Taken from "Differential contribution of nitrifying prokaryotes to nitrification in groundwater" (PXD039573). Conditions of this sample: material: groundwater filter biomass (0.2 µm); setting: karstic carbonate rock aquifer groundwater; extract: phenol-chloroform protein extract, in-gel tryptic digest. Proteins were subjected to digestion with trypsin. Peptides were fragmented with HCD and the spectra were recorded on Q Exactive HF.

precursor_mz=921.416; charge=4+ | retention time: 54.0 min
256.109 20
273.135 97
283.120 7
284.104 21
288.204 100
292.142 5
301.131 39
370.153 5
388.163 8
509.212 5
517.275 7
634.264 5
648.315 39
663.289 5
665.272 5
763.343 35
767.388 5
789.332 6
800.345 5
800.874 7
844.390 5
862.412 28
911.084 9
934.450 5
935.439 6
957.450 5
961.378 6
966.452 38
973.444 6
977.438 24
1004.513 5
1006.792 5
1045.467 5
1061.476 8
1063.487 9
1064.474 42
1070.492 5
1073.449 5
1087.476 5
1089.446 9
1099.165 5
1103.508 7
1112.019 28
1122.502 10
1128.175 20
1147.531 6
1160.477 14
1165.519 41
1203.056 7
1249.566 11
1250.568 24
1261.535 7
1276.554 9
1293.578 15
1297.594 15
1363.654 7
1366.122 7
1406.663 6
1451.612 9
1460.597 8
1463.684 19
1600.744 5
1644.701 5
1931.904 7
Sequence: NWSNYTWHGDQAPGHPFSHGLQTSDVDMNDVR[Methyl]
How sure: about even
Also possible: NWSNYTWHGDQAPGHPFSHGLQTSDVDMND[Methyl]VR - about even
Interpreted peaks, assuming the first: 273.135 a2, 283.120 b2-H2O, 284.104 b2-NH3, 288.204 y2, 292.142 PGH internal, 301.131 b2, 370.153 b3-H2O, 388.163 b3, 517.275 y4, 648.315 y5, 665.272 b5, 763.343 y6, 800.874 y14^2+, 844.390 y15^2+, 862.412 y7, 911.084 y25^3+, 957.450 y17-H2O^2+, 966.452 y17^2+, 977.438 y8, 1006.792 y27^3+, 1063.487 y19^2+, 1064.474 y9, 1099.165 y29^3+, 1103.508 y20-NH3^2+, 1112.019 y20^2+, 1128.175 y30^3+, 1147.531 y21^2+, 1165.519 y10, 1203.056 y22-NH3^2+, 1276.554 y11-NH3, 1293.578 y11, 1297.594 y24^2+, 1366.122 y25^2+, 1406.663 y12, 1460.597 b12, 1463.684 y13, 1600.744 y14, 1931.904 y17